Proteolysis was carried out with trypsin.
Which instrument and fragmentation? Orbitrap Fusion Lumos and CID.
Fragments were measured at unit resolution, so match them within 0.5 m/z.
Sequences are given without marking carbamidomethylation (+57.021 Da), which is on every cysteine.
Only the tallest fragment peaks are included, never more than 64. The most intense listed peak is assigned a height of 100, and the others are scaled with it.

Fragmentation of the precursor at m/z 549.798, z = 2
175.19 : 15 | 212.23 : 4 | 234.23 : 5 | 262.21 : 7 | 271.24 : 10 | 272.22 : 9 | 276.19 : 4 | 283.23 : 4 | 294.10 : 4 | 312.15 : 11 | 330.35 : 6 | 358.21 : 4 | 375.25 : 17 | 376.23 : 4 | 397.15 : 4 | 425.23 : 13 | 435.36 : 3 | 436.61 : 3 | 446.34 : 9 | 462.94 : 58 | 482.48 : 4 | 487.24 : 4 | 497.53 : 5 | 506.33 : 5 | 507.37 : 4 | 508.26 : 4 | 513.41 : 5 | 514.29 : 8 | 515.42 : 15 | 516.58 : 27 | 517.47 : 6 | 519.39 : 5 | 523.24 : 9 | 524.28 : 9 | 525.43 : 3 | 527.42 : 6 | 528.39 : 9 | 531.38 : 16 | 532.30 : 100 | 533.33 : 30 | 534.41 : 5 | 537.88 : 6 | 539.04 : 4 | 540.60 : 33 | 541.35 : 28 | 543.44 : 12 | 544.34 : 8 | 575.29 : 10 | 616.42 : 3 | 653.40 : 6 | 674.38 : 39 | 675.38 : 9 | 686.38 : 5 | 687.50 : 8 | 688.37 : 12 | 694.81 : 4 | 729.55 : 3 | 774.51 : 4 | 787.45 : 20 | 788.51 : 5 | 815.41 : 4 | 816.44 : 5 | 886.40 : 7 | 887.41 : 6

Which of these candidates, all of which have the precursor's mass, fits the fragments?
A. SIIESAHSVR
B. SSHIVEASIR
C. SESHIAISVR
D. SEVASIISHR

Choose B, SSHIVEASIR. Tally of matched b and y ions: 3 for A, 13 for B, 3 for C and 5 for D.

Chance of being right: 99%
What each peak is:
mz,ion
175.19,y1 or b2
271.24,y2-NH3
294.10,b3-H2O
312.15,b3
358.21,y3-NH3
375.25,y3
376.23,y3 iso1
425.23,b4
446.34,y4
462.94,y8(2+) or b9(2+)
524.28,b5
525.43,b5 iso1
540.60,prec-H2O(2+)
575.29,y5
653.40,b6
674.38,y6
675.38,y6 iso1
787.45,y7
788.51,y7 iso1